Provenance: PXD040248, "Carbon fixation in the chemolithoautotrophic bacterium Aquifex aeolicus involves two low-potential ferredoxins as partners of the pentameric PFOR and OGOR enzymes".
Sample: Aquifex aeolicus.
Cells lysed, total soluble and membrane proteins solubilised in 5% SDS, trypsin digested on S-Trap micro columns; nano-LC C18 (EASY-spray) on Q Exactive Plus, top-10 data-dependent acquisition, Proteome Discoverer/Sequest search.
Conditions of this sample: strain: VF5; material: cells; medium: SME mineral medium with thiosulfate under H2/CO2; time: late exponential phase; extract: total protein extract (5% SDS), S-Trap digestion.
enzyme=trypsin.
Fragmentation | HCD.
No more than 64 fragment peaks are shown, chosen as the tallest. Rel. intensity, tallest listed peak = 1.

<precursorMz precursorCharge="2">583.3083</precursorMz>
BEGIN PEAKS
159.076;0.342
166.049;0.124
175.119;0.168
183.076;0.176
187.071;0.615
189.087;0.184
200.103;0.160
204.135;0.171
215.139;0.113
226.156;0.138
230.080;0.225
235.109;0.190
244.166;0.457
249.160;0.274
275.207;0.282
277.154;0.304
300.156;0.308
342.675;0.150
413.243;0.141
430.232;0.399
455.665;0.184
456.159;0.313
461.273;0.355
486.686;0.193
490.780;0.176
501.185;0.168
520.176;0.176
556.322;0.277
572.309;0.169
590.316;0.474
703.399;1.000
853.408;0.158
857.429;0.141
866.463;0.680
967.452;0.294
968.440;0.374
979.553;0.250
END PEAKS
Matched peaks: 159.076 is a2, 187.071 is b2, 249.160 is internal LY-CO, 275.207 is y2, 277.154 is internal LY, 300.156 is b3, 461.273 is y4, 572.309 is y5-H2O, 590.316 is y5, 703.399 is y6, 866.463 is y7, 979.553 is y8
Interpretation: GELYLEGEKK
P(correct): 99%
Modifications: none
Precursor error: -0.5 ppm
Explained intensity: 49%
Backbone bonds with an ion: 6 of 9
Protein match: Uncharacterized protein aq_1978 (aq_1978, O67787)
Observed mass: 1164.602 Da
Order not shown by the fragments: G1-E2, G7-E8